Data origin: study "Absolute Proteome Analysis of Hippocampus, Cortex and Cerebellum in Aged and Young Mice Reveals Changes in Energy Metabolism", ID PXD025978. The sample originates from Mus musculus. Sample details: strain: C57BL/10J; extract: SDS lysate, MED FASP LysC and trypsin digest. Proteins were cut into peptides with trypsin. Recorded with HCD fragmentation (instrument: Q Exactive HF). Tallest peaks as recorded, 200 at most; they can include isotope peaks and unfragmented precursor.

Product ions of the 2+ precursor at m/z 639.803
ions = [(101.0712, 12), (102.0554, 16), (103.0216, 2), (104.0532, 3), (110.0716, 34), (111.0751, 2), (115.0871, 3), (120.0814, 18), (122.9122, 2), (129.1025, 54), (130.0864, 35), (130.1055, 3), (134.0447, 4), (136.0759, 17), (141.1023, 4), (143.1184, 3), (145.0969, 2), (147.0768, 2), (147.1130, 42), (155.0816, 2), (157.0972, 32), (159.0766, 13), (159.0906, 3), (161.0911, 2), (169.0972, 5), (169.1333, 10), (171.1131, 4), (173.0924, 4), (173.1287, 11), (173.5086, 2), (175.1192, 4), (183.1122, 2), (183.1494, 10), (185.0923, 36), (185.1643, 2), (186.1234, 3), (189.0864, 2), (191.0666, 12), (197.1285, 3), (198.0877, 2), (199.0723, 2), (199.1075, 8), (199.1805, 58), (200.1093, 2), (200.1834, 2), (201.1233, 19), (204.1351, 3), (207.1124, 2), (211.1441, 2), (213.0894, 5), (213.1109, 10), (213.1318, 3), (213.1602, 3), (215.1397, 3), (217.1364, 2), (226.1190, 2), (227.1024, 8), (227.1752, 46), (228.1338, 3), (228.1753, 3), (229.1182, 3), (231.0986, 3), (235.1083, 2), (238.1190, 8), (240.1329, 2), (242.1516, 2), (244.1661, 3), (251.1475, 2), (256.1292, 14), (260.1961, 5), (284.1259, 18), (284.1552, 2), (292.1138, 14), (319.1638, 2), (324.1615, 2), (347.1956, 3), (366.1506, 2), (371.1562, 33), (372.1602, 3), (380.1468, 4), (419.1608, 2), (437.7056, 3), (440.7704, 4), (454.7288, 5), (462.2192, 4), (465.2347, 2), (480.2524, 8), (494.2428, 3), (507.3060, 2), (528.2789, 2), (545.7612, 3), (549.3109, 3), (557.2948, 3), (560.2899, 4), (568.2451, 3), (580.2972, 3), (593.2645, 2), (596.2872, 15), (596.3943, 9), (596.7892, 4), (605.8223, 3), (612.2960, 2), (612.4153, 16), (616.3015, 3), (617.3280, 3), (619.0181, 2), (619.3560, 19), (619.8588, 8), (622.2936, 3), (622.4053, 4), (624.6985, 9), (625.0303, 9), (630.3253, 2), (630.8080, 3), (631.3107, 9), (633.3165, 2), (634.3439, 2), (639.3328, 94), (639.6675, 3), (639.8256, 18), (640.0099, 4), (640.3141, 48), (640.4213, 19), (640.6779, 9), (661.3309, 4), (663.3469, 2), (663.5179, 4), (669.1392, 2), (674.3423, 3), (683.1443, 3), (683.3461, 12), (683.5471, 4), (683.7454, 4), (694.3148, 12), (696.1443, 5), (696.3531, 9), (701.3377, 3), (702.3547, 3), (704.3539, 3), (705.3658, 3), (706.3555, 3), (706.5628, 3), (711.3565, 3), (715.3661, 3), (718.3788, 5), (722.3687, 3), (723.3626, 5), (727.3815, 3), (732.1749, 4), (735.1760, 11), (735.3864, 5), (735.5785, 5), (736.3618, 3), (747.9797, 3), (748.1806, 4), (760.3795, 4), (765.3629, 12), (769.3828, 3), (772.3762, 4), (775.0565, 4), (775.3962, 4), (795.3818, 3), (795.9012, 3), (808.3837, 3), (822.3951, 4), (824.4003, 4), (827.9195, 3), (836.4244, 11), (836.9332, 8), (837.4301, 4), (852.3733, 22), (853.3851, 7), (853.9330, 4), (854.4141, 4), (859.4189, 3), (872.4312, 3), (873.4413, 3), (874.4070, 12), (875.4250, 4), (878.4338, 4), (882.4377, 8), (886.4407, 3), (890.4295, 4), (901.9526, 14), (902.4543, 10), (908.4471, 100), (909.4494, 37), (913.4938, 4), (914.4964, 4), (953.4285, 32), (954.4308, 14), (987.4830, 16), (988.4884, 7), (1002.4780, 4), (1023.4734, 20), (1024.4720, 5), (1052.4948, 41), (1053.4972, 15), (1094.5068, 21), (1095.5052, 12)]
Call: SPADPSRYITGD
Certainty: very high, 99%
Formula: C54H83N15O21 | Intensity explained: 27% | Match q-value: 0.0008 | Protein match: Gamma-enolase (Eno2, P17183) | Position in protein: 263-274 | Protein's organism: Mus musculus
What each peak is: y1 = 134.04, imm Y = 136.08, a2 = 157.10, b2 = 185.09, y2 = 191.07, a3 = 228.13, b3-H2O = 238.12, b3 = 256.13, internal PAD = 284.13, y3 = 292.11, b4 = 371.16, b4+i = 372.16, b8²⁺ = 437.71, y8²⁺ = 454.73, b9²⁺ = 494.24, y11²⁺ = 596.29, y11²⁺+i = 596.79, b7-NH3 = 694.31, y6-H2O = 706.36, b8 = 874.41, y8-H2O = 890.43, y8 = 908.45, y8+i = 909.45, b9 = 987.48, b9+i = 988.49, y9 = 1023.47, y9+i = 1024.47, y10 = 1094.51, y10+i = 1095.51